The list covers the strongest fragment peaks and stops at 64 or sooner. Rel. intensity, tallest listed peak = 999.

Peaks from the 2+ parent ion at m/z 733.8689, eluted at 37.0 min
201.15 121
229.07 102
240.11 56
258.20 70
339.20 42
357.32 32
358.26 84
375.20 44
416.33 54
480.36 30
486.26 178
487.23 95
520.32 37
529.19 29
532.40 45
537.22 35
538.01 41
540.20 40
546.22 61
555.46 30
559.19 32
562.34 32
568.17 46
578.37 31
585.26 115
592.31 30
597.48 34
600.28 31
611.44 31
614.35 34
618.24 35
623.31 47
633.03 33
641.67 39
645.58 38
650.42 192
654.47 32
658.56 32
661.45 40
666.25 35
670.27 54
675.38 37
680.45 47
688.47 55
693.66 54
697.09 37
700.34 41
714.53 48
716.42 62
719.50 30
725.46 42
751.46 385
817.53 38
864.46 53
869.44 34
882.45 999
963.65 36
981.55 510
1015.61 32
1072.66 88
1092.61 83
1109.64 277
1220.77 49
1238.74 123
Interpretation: DLEQVMTYAQLR, 0.99
Modifications: none
Chemical formula: C63H103N17O21S
Calculated monoisotopic mass: 1465.7235 Da
Precursor neutral mass: 1465.723 Da
Order not fixed by the main ion series: D1-L2, Y8-A9, Q10-R12
Ions assigned: 416.33 (y3), 650.42 (y5), 751.46 (y6), 882.45 (y7), 981.55 (y8), 1109.64 (y9), 555.46 (y9++), 1238.74 (y10), 229.07 (b2), 358.26 (b3), 486.26 (b4), 585.26 (b5), 716.42 (b6), 817.53 (b7), 864.46 (y7-H2O), 1092.61 (y9-NH3), 201.15 (a2)

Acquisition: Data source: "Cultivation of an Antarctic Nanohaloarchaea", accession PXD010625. Sample conditions: run type: fraction series; organism: Candidatus Nanohaloarchaeum antarcticus with Halorubrum lacusprofundi (enrichment co-culture); material: cells (whole cell protein extract); extract: SDS-PAGE gel slice, in-gel trypsin digest; fraction: gel slice 95-175 kDa. The digestion used trypsin. The instrument in this experiment was Orbitrap Fusion Lumos. Fragments were measured at unit resolution, so match them within 0.5 m/z.